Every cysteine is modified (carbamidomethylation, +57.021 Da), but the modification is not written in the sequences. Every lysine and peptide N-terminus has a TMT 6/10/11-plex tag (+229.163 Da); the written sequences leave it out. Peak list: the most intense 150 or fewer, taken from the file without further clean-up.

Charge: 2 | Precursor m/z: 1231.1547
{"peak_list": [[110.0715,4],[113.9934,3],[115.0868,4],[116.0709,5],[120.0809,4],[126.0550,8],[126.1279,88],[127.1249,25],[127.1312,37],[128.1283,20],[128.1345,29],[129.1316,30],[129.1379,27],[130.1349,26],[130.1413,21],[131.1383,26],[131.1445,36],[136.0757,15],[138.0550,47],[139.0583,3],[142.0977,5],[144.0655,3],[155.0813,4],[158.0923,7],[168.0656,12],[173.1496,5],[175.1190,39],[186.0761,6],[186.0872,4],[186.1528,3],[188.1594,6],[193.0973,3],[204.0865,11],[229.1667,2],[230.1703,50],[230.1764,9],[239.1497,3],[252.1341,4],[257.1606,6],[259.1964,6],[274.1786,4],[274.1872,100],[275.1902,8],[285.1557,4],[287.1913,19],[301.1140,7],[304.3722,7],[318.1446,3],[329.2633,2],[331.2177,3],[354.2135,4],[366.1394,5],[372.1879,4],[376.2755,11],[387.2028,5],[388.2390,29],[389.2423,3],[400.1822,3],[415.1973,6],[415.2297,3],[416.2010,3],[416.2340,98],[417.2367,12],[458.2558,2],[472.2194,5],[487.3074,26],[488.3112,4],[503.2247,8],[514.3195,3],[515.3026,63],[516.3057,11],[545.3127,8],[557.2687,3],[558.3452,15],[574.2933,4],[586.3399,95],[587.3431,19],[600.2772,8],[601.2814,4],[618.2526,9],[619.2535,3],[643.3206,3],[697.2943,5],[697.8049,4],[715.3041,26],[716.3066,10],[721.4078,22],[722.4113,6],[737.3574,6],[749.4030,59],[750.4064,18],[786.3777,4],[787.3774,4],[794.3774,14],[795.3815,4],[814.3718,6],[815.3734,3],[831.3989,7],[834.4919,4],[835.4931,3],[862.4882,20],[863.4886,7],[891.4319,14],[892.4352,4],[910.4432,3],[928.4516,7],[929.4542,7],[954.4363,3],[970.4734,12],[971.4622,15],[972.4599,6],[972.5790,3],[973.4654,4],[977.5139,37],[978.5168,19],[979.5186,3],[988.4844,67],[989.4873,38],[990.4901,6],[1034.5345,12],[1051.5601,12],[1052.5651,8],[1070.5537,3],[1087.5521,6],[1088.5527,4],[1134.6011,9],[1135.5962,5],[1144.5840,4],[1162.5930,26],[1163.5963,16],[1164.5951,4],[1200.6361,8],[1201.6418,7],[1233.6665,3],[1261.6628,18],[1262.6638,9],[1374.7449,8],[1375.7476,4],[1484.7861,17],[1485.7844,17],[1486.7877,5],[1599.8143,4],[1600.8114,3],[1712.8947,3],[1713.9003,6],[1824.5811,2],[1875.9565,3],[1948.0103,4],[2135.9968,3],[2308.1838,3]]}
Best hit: GEVAYIDGQVLVPPGYGQDVR
How sure: 99%
Mods: only the fixed ones | Theoretical neutral mass: 2460.2852 Da | Backbone bonds with an ion: 18 of 20 | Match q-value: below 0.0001 | Source protein: Multifunctional protein CAD (CAD, P27708) | Location: 1790-1810 | Species: Homo sapiens | Precursor neutral mass: 2460.295 Da | Order not fixed by the main ion series: G17-D19
Marked peaks:
| m/z | ion |
|---|---|
| 126.1279 | tag reporter |
| 127.1249 | tag reporter |
| 127.1312 | tag reporter |
| 128.1283 | tag reporter |
| 128.1345 | tag reporter |
| 129.1316 | tag reporter |
| 129.1379 | tag reporter |
| 130.1349 | tag reporter |
| 130.1413 | tag reporter |
| 131.1383 | tag reporter |
| 131.1445 | tag reporter |
| 136.0757 | imm(Y) |
| 155.0813 | int. PG |
| 158.0923 | y1-NH3 |
| 175.1190 | y1 |
| 186.0872 | int. GQ |
| 230.1703 | intact tag |
| 252.1341 | int. PPG |
| 257.1606 | y2-NH3 |
| 259.1964 | a1 |
| 274.1872 | y2 |
| 275.1902 | y2 13C |
| 285.1557 | int. GQV |
| 287.1913 | b1 |
| 301.1140 | int. DGQ |
| 318.1446 | int. PGY |
| 372.1879 | y3-NH3 |
| 388.2390 | a2 |
| 389.2423 | a2 13C |
| 400.1822 | int. DGQV |
| 415.1973 | int. PPGY |
| 416.2010 | int. PPGY 13C |
| 416.2340 | b2 |
| 417.2367 | b2 13C |
| 472.2194 | int. PPGYG |
| 487.3074 | a3 |
| 488.3112 | a3 13C |
| 503.2247 | int. PGYGQ |
| 515.3026 | b3 |
| 516.3057 | b3 13C |
| 557.2687 | y5-NH3 |
| 558.3452 | a4 |
| 574.2933 | y5 |
| 586.3399 | b4 |
| 587.3431 | b4 13C |
| 600.2772 | int. PPGYGQ |
| 601.2814 | int. PPGYGQ 13C |
| 618.2526 | int. PGYGQD |
| 619.2535 | int. PGYGQD 13C |
| 721.4078 | a5 |
| 722.4113 | a5 13C |
| 737.3574 | y6 |
| 749.4030 | b5 |
| 750.4064 | b5 13C |
| 794.3774 | y7 |
| 795.3815 | y7 13C |
| 834.4919 | a6 |
| 835.4931 | a6 13C |
| 862.4882 | b6 |
| 863.4886 | b6 13C |
| 891.4319 | y8 |
| 892.4352 | y8 13C |
| 970.4734 | y9-H2O |
| 971.4622 | y9-NH3 |
| 972.4599 | y9-NH3 13C |
| 973.4654 | y9-NH3 13C2 |
| 977.5139 | b7 |
| 978.5168 | b7 13C |
| 979.5186 | b7 13C2 |
| 988.4844 | y9 |
| 989.4873 | y9 13C |
| 990.4901 | y9 13C2 |
| 1034.5345 | b8 |
| 1087.5521 | y10 |
| 1088.5527 | y10 13C |
| 1134.6011 | a9 |
| 1135.5962 | a9 13C |
| 1144.5840 | b9-H2O |
| 1162.5930 | b9 |
| 1163.5963 | b9 13C |
| 1164.5951 | b9 13C2 |
| 1200.6361 | y11 |
| 1201.6418 | y11 13C |
| 1233.6665 | a10 |
| 1261.6628 | b10 |
| 1262.6638 | b10 13C |
| 1374.7449 | b11 |
| 1375.7476 | b11 13C |
| 1484.7861 | y14 |
| 1485.7844 | y14 13C |
| 1486.7877 | y14 13C2 |
| 1599.8143 | y15 |
| 1600.8114 | y15 13C |
| 1712.8947 | y16 |
| 1713.9003 | y16 13C |
| 1875.9565 | y17 |

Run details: This sample is of Homo sapiens origin. The proteins had been digested by trypsin. Peptides were fragmented with HCD and the spectra were recorded on Q Exactive HF.